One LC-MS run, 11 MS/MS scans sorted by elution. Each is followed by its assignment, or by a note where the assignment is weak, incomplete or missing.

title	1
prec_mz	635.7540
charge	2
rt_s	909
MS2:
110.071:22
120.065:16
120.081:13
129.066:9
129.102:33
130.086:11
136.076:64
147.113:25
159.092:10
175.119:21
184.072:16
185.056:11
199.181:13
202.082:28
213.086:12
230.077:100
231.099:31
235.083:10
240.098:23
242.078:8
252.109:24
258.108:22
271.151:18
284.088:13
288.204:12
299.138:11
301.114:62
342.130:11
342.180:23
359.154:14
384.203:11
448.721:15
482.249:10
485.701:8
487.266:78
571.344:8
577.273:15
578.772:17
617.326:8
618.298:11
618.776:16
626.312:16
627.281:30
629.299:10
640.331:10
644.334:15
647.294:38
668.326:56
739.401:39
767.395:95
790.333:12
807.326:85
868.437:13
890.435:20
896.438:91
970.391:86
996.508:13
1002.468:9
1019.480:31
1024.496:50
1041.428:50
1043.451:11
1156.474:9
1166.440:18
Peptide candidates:
  NN[+0.9840]AYC[+57.0215]C[+57.0215]PGWK (more likely than not)
  N[+0.9840]NAYC[+57.0215]C[+57.0215]PGWK (less likely)
Identified fragments (first sequence): 129.102 y1-H2O; 130.086 y1-NH3; 136.076 imm Y; 147.113 y1; 159.092 imm W; 202.082 a2; 230.077 b2; 284.088 b3-NH3; 301.114 b3; 485.701 y7 2+; 487.266 y4; 647.294 y5; 807.326 y6; 970.391 y7; 1041.428 y8

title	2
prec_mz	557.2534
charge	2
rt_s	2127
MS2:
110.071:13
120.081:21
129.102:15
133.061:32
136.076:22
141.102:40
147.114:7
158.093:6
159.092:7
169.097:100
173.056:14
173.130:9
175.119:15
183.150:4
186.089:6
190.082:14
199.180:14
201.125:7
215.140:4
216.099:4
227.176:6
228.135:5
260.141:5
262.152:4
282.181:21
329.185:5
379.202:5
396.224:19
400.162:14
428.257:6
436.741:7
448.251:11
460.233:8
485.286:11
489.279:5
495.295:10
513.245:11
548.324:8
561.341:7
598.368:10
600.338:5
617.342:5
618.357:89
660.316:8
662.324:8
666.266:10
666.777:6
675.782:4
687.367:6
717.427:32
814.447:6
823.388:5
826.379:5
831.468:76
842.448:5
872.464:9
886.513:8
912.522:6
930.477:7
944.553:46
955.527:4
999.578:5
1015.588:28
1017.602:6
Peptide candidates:
  FDHIFYTGN (highly likely)
Intensity explained: 17%
Identified fragments: 110.071 imm H; 120.081 imm F; 133.061 y1; 136.076 imm Y; 173.056 y2-NH3; 190.082 y2; 400.162 b3; 513.245 b4; 660.316 b5; 823.388 b6

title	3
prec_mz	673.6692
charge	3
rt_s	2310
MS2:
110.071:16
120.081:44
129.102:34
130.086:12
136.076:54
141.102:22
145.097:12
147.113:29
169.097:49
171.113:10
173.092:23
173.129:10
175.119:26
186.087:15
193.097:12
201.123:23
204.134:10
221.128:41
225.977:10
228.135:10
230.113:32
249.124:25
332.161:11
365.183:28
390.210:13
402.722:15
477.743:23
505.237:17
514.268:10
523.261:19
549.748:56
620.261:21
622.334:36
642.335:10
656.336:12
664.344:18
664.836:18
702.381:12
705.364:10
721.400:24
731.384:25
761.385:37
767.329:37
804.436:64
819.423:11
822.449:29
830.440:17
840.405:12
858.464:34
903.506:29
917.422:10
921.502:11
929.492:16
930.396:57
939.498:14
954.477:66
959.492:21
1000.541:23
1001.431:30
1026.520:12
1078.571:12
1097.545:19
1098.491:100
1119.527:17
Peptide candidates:
  TVHNAVVTVPAYFN[+0.9840]DSQR (almost certain)
Intensity explained: 55%
Identified fragments: 110.071 imm H; 120.081 imm F; 136.076 imm Y; 141.102 internal PA-CO; 169.097 internal PA; 171.113 internal AV; 173.129 a2; 175.119 y1; 186.087 internal NA; 201.123 b2; 332.161 internal PAY; 390.210 y3; 402.722 b8-H2O 2+; 505.237 y4; 523.261 b5; 549.748 y9 2+; 620.261 y5; 622.334 b6; 721.400 b7; 767.329 y6; 804.436 b8-H2O; 822.449 b8; 903.506 b9-H2O; 921.502 b9; 930.396 y7; 959.492 y17 2+; 1001.431 y8; 1098.491 y9

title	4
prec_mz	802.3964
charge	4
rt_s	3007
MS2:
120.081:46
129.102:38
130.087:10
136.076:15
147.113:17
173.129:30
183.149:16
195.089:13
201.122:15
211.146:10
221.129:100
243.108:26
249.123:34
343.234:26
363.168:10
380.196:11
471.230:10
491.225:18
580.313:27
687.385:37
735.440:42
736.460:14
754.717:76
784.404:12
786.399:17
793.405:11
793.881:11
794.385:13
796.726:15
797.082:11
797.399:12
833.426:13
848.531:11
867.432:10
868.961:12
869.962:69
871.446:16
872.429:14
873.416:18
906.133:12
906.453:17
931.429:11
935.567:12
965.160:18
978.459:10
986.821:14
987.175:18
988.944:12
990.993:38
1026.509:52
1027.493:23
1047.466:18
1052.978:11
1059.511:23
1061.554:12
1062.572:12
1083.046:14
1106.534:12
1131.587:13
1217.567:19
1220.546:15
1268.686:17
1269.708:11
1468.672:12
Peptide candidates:
  TFNQVEIKPEMC[+47.9847]GHYLGEFSITYKPVK (less likely)
Identified fragments: 120.081 imm F; 129.102 y1-H2O; 130.087 y1-NH3; 136.076 imm Y; 147.113 y1; 221.129 a2; 249.123 b2; 343.234 y3; 363.168 b3; 491.225 b4; 580.313 y15 3+; 735.440 y6; 848.531 y7; 869.962 y15 2+; 906.133 y23 3+; 935.567 y8; 986.821 y25 3+; 1268.686 y11; 1468.672 b12

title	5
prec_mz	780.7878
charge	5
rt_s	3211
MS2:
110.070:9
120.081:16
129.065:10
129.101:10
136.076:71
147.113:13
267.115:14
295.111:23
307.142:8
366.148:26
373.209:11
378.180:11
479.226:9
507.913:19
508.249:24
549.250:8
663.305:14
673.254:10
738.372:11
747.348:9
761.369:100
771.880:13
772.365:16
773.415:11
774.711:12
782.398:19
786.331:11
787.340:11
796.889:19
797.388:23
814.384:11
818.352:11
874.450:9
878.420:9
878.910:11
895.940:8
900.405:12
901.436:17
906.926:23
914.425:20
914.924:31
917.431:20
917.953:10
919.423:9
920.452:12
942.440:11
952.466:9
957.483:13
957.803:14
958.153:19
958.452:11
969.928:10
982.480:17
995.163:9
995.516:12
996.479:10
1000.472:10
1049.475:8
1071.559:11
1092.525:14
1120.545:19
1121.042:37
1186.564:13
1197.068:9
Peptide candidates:
  GADNFNAQVIILNHPGQ[-17.0265]ISVGYSPVLDC[+57.0215]HTAHIAC[+57.0215]K (less likely)
Identified fragments: 110.070 imm H; 120.081 imm F; 129.065 b2; 129.101 y1-H2O; 136.076 imm Y; 147.113 y1; 307.142 y2; 378.180 y3; 507.913 y13 3+; 508.249 y13 3+ M+1; 549.250 y9 2+; 663.305 y11 2+; 673.254 b7-NH3; 761.369 y13 2+; 782.398 y7-H2O; 878.420 b17-NH3 2+; 914.924 y16 2+; 957.483 y26 3+; 995.163 y27 3+; 1197.068 y22 2+

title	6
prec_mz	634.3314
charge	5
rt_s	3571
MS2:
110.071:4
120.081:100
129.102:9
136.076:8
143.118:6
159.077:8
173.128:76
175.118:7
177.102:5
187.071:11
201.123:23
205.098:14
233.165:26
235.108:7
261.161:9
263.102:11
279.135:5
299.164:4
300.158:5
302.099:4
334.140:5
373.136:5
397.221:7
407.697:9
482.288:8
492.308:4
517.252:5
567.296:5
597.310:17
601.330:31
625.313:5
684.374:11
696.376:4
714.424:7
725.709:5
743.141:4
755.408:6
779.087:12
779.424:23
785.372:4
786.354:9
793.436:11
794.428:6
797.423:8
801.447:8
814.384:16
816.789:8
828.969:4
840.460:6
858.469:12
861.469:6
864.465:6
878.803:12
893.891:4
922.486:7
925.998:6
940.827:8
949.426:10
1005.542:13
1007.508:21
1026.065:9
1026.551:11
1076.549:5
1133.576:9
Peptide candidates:
  SIFGEDALANVSIEKPIHLGPDAPVN[+0.9840]GHIR (highly likely)
Intensity explained: 67%
Identified fragments: 110.071 imm H; 120.081 imm F; 159.077 internal GE-CO; 173.128 a2; 175.118 y1; 177.102 internal FG-CO; 187.071 internal GE; 201.123 b2; 205.098 internal FG; 233.165 internal IF-CO; 261.161 internal IF; 299.164 y5 2+; 300.158 internal DAL; 302.099 internal GED; 334.140 internal FGE; 373.136 internal GEDA; 397.221 y7 2+; 482.288 y4; 567.296 y11 2+; 597.310 y5; 684.374 y19 3+; 696.376 y6; 755.408 y21 3+; 779.087 y22 3+; 779.424 y22 3+ M+1; 793.436 y7; 797.423 y15 2+; 816.789 y23 3+; 840.460 y24 3+; 861.469 y16 2+; 864.465 y8; 878.803 y25 3+; 925.998 y17 2+; 940.827 y27 3+; 1026.065 y19 2+; 1076.549 y10; 1133.576 y11

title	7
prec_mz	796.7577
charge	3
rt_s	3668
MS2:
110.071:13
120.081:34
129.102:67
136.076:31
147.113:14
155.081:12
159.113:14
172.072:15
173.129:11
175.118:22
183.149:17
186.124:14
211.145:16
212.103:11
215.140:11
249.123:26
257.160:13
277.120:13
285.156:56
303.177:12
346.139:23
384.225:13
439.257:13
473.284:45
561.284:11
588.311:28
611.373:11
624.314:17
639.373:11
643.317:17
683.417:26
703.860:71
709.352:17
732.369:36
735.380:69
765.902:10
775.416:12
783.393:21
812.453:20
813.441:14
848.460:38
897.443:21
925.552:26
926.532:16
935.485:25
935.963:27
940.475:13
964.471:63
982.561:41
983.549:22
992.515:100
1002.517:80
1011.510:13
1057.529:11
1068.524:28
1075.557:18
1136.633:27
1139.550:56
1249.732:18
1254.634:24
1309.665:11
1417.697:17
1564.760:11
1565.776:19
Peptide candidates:
  TGKPLSVELGPGIM[+15.9949]GSIFDGIQR (almost certain)
Intensity explained: 51%
Identified fragments: 120.081 imm F; 155.081 internal GP; 175.118 y1; 183.149 internal PL-CO; 186.124 internal GK; 211.145 internal PL; 212.103 internal GPG; 303.177 y2; 384.225 b4; 473.284 y4; 561.284 y10-H2O 2+; 588.311 y5; 639.373 internal PLSVEL; 683.417 b7; 703.860 y13 2+; 732.369 y14 2+; 735.380 y6; 812.453 b8; 848.460 y7; 925.552 b9; 935.485 y8; 982.561 b10; 992.515 y9; 1075.557 y10-CH4SO; 1136.633 b12; 1139.550 y10; 1249.732 b13; 1309.665 y12

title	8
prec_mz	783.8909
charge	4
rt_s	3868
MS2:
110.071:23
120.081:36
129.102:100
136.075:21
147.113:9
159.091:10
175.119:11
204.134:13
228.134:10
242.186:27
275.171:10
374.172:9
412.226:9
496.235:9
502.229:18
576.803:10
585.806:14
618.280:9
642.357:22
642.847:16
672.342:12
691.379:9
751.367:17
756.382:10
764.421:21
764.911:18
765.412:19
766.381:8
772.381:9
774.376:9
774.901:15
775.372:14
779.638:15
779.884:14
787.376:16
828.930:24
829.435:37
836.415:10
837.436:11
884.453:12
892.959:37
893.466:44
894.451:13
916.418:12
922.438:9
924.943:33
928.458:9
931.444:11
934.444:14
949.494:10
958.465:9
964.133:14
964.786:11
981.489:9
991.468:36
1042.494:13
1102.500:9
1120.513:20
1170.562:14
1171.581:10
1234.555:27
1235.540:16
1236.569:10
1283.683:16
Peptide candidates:
  LKVDEFVTHTLPFEQINEGFDLM[+15.9949]HAGK as its M+1 isotope (more likely than not)
  LKVDEFVTHTLPFEQIN[+0.9840]EGFDLM[+15.9949]HAGK (less likely)
Identified fragments (first sequence): 110.071 imm H; 120.081 imm F; 129.102 y1-H2O; 147.113 y1; 204.134 y2; 228.134 internal IN; 242.186 b2; 275.171 y3; 374.172 y10 3+; 412.226 y4; 496.235 y9 2+; 502.229 internal PFEQ; 576.803 b10-H2O 2+; 585.806 b10 2+; 642.357 b11 2+; 672.342 y6; 764.421 b13 2+; 787.376 y7; 828.930 b14 2+; 829.435 b14 2+ M+1; 884.453 b15-NH3 2+; 892.959 b15 2+; 893.466 b15 2+ M+1; 916.418 y8-H2O; 924.943 y16 2+; 934.444 y8; 949.494 b16 2+; 964.133 y25 3+; 981.489 y17 2+; 991.468 y9; 1102.500 y10-H2O; 1120.513 y10; 1234.555 y11; 1283.683 b11

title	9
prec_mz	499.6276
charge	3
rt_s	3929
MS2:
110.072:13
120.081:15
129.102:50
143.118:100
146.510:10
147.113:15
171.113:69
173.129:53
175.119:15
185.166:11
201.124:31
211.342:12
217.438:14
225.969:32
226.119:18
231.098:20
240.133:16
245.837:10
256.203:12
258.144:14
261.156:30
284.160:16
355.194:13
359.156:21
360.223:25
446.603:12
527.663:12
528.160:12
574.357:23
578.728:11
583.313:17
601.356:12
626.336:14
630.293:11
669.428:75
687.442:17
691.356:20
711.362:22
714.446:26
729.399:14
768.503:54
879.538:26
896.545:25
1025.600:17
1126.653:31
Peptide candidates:
  VASITEQVLT[-18.0106]LVNK (about even)
  VASIT[-18.0106]EQVLTLVNK (less likely)
  VASITE[-18.0106]QVLTLVNK (less likely)
Identified fragments (first sequence): 129.102 y1-H2O; 143.118 a2; 147.113 y1; 171.113 b2; 173.129 internal SI-CO; 201.124 internal SI; 231.098 internal TE; 240.133 b3-H2O; 258.144 b3; 261.156 y2; 359.156 internal TEQ; 360.223 y3; 583.313 b6-H2O; 669.428 y6; 711.362 b7-H2O; 768.503 y7; 879.538 y8-NH3; 896.545 y8; 1025.600 y9; 1126.653 y10

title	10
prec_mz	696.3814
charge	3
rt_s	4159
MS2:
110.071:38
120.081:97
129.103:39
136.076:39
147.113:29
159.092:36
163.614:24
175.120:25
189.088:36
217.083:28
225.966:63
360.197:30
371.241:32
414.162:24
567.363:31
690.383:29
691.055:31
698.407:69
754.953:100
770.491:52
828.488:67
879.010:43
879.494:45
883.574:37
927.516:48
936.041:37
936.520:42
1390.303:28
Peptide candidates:
  DTNTFLFDHLLTLK[+57.0215]PVR (more likely than not)
Identified fragments: 110.071 imm H; 120.081 imm F; 175.120 y1; 189.088 a2; 217.083 b2; 371.241 y3; 414.162 b4-H2O; 567.363 y9 2+; 690.383 p-H2O 3+; 698.407 y11 2+; 754.953 y12 2+; 770.491 y6; 828.488 y13 2+; 879.010 y14 2+; 883.574 y7; 927.516 y15-NH3 2+; 936.041 y15 2+

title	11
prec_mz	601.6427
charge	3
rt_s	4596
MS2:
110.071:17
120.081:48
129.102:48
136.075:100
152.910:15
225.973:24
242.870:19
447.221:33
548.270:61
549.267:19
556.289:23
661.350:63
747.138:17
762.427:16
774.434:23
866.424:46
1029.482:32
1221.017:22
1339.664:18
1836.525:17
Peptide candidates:
  TFH[+57.0215]IFYYLLTGAGDK (less likely)
  [+57.0215]-TFHIFYYLLTGAGDK (less likely)
Identified fragments (first sequence): 110.071 imm H; 120.081 imm F; 129.102 y1-H2O; 136.075 imm Y; 447.221 y5; 548.270 y6; 556.289 b4; 661.350 y7; 774.434 y8; 866.424 b6; 1029.482 b7

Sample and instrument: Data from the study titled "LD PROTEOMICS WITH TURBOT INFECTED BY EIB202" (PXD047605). Origin (species): Scophthalmus maximus. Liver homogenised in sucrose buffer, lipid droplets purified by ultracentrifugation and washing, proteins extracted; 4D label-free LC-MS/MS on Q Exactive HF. Sample details: material: liver lipid droplets; time: 48 hours post-injection; treatment: PBS injection (control). The enzyme used for digestion was trypsin. Instrument: Q Exactive HF, HCD.